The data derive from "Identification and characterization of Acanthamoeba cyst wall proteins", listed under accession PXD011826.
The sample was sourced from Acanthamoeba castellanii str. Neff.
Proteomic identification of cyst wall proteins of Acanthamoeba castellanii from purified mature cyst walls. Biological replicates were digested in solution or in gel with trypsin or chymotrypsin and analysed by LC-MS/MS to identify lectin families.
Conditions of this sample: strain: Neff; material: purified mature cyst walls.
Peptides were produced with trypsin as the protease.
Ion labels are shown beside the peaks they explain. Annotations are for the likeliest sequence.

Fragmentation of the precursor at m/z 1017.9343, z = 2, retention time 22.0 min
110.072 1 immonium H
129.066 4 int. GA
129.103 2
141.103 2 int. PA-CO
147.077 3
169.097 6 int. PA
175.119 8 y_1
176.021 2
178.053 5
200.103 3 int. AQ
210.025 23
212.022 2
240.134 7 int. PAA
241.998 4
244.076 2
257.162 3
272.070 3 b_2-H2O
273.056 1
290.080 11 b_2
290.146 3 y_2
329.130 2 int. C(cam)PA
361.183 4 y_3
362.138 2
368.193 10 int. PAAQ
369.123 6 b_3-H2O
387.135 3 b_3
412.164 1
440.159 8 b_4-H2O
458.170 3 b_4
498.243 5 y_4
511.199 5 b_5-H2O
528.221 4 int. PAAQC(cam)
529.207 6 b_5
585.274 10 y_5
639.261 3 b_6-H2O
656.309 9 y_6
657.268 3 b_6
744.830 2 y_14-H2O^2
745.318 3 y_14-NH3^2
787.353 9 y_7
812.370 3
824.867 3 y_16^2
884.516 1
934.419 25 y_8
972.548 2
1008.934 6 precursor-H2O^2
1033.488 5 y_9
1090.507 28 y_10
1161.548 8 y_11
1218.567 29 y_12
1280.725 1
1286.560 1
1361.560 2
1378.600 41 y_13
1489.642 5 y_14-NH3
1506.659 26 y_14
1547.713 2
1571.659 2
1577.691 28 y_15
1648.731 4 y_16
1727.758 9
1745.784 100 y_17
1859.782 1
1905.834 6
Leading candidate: EC(cam)PAAQC(cam)GAGVFMASHADR
Confidence in the match: confident, 99%
PTMs: carbamidomethylation on C2 and carbamidomethylation on C7
Calculated monoisotopic mass: 2033.8506 Da
Mass error: +1.7 ppm
Explained intensity: 85%
Cleavages seen: 17 of 18
Source protein: Ribosomal protein s27a, putative (ACA1_184040, L8H9Q4)
Position in protein: 120-138
Residues the ladder does not order: E1-C2